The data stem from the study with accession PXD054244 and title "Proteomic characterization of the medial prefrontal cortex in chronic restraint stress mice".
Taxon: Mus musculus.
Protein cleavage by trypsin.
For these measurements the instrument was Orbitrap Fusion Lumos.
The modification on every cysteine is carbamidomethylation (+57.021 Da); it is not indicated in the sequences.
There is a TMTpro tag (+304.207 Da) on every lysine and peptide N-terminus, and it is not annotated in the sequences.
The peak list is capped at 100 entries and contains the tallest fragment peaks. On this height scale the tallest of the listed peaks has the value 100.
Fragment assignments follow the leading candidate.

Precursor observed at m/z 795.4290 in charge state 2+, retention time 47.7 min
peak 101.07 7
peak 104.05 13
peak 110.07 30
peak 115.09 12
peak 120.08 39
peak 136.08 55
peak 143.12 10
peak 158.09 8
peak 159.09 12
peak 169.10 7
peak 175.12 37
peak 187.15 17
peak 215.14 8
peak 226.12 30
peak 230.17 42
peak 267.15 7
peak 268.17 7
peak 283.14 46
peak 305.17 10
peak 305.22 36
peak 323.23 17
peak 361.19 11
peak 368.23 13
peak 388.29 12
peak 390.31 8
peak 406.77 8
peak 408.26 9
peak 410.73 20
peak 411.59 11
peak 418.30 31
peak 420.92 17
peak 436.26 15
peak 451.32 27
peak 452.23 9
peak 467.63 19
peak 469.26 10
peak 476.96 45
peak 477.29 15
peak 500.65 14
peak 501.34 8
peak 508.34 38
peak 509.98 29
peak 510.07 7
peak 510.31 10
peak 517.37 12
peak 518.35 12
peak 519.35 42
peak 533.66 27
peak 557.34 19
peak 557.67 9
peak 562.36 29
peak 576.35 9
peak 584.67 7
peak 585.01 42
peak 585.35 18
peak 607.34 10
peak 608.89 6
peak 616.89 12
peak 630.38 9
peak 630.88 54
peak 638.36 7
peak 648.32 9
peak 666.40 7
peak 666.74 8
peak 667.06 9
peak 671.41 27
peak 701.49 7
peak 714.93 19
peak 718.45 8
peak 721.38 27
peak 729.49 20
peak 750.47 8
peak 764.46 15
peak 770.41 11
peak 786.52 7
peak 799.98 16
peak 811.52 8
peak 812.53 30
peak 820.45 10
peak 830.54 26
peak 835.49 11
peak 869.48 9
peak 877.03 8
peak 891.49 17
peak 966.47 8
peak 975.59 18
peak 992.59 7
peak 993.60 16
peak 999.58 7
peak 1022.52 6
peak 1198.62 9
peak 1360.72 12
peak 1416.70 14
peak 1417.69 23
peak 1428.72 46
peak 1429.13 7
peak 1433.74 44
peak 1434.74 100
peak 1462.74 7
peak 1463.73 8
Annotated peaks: 120.08 (immonium F) | 175.12 (y1) | 305.22 (intact tag) | 721.38 (b4) | 891.49 (b6) | 104.05 (immonium M) | 770.41 (y6) | 305.17 (y2-NH3) | 820.45 (b5) | 607.34 (b3) | 469.26 (y3) | 452.23 (y3-NH3) | 869.48 (y7) | 1198.62 (y10) | 966.47 (y8-NH3) | 158.09 (y1-NH3) | 101.07 (immonium Q) | 1022.52 (b7)
Candidates, best first:
* SSQNVAMVFFR (confidence 90%)
Mods: only the fixed ones | Mass error: +4.9 ppm | Bonds covered: 8 of 10 | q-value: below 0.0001 | Observed mass: 1588.843 Da